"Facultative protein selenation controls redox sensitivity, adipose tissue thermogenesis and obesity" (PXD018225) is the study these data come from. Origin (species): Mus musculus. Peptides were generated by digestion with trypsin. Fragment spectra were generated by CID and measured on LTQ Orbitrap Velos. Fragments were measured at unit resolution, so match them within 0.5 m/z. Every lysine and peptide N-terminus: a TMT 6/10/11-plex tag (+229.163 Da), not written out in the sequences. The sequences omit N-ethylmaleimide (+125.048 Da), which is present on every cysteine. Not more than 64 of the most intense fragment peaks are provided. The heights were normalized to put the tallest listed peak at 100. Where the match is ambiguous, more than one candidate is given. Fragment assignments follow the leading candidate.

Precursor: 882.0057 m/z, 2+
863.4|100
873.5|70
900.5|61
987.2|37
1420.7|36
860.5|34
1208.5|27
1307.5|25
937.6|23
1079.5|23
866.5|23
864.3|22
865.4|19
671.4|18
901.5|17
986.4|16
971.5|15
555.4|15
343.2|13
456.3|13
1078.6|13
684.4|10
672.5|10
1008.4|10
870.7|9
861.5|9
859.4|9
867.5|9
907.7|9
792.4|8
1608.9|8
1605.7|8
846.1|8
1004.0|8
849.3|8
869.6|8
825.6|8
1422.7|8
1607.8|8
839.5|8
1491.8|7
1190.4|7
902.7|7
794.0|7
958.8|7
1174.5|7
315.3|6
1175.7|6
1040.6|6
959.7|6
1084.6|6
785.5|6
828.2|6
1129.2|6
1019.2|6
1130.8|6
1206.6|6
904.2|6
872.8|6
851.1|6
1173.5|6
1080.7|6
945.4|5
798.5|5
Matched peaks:
y6 792.4
y7 +A 863.4
y9 +TD 1079.5
y10 +E 1208.5
y11 +V 1307.5
y12 +I 1420.7
b1 +I 343.2
b2 +I 456.3
b3 +V 555.4
b4 +E 684.4
b5 +T 785.5
b6 +D 900.5
b7 +A 971.5
b11 1491.8
a1 315.3
a8 1040.6
prec-H2O++ 873.5
y7 M+1 864.3
b6 M+1 901.5
y9 M+1 1080.7
Candidate: IIVETDAPYFLPR (prob. 0.99)
Precursor mass error: +5.7 ppm
Intensity explained: 52%
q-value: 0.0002
Order taken from the database: P8-L11, P12-R13